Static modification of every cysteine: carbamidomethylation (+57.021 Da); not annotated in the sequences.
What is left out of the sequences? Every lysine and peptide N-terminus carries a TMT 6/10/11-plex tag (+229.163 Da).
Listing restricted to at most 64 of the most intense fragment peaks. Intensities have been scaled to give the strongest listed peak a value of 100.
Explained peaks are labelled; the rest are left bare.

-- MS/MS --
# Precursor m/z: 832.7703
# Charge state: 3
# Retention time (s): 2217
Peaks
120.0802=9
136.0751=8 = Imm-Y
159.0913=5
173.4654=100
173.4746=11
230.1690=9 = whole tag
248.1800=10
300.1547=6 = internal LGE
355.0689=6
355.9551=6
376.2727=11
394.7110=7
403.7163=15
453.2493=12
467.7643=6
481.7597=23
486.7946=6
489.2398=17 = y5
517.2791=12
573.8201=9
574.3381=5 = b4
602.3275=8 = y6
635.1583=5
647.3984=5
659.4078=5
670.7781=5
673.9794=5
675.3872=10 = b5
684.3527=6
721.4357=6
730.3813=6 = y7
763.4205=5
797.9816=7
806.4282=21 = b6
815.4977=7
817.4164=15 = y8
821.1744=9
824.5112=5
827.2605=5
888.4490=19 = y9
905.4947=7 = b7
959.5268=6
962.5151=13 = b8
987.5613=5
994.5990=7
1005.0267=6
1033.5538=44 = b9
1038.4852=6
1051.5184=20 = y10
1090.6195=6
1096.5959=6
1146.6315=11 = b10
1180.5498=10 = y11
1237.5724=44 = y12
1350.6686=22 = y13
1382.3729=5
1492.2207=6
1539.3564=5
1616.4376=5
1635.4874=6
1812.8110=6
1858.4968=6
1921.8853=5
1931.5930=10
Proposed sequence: GTVSTMVGAILGEYASQLGAGER - 99%
Molecular formula: C104[13C]4H179N28[15N]O36S
From protein: tetrahydrofolate synthase (CTHT_0073830, G0SHY6)
Residues whose order the peaks leave open: G1-S4, G19-R23

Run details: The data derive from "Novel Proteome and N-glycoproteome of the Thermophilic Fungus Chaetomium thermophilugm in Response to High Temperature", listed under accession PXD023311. The sample comes from Thermochaetoides thermophila. Sample conditions: strain: CGMCC 3.17990; material: mycelium; medium: CCM medium; time: 3 days growth; temperature: 30, 50 and 55 °C mixed in one TMT set; fraction: 5. Enzymatic digestion was performed using trypsin. Instrument: Q Exactive Plus (fragmentation by HCD).